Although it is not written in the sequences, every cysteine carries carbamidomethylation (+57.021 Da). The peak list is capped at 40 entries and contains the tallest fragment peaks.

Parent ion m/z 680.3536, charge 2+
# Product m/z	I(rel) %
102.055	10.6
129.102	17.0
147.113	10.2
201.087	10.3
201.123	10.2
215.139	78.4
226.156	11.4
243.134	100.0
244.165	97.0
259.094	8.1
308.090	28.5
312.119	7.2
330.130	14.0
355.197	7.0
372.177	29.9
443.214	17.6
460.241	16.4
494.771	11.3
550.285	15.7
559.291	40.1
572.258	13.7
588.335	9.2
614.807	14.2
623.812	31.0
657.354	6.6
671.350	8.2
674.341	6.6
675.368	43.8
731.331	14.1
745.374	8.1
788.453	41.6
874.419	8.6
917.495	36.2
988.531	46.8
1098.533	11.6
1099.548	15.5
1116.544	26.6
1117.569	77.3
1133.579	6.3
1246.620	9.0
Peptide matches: {"LEEAELSKSEPK": 0.99}
Chemical formula: C58H98N14O23
Intensity explained: 91%
Backbone bonds with an ion: 10 of 11
Explained peaks: {"imm. E": 102.055, "y(1)-H2O": 129.102, "y(1)": 147.113, "EA internal": 201.087, "LS internal": 201.123, "a(2)": 215.139, "y(2)-H2O": 226.156, "b(2)": 243.134, "y(2)": 244.165, "EE internal": 259.094, "EEA-H2O internal": 312.119, "EEA internal": 330.130, "y(3)-H2O": 355.197, "b(3)": 372.177, "b(4)": 443.214, "y(4)": 460.241, "y(9)²⁺": 494.771, "y(10)-H2O²⁺": 550.285, "y(10)²⁺": 559.291, "b(5)": 572.258, "y(5)": 588.335, "y(11)-H2O²⁺": 614.807, "y(11)²⁺": 623.812, "y(6)-H2O": 657.354, "parent-H2O²⁺": 671.350, "y(6)": 675.368, "y(7)": 788.453, "y(8)": 917.495, "y(9)": 988.531, "b(10)-H2O": 1098.533, "b(10)": 1116.544, "y(10)": 1117.569, "y(11)": 1246.620}

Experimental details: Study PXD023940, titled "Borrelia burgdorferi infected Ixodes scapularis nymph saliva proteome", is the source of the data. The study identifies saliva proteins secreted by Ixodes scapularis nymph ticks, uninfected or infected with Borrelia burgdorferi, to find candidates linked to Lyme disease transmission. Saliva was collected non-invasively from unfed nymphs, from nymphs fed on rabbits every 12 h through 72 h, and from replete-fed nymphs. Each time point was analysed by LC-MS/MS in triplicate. Sample conditions: organism: Ixodes scapularis; material: saliva. The protease here was trypsin. Measurements were performed with Q Exactive as the instrument.